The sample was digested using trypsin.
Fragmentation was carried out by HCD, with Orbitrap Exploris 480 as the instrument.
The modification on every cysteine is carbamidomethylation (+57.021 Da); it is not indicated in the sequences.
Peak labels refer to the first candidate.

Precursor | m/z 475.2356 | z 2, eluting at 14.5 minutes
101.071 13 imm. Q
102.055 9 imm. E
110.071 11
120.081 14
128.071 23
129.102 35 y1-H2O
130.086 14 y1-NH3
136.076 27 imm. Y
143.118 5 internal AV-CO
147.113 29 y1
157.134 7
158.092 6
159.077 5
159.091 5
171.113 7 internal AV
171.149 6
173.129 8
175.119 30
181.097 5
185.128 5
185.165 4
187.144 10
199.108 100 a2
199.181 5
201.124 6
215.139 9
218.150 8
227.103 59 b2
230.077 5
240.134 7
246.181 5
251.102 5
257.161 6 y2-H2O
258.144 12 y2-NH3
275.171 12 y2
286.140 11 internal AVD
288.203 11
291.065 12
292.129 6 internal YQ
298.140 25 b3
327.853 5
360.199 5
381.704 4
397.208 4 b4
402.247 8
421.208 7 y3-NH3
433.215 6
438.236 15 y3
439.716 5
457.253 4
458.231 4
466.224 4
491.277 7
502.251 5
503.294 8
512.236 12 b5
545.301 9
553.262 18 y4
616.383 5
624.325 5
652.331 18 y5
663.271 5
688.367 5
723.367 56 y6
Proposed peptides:
#1 (+26)-AEAVDYQK (confidence 85%)
PTMs: an acetaldehyde adduct on the N-terminus | Calculated mass: 948.4553 Da | Precursor error: +1.5 ppm | Intensity explained: 62% | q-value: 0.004 | Order taken from the database: A1-E2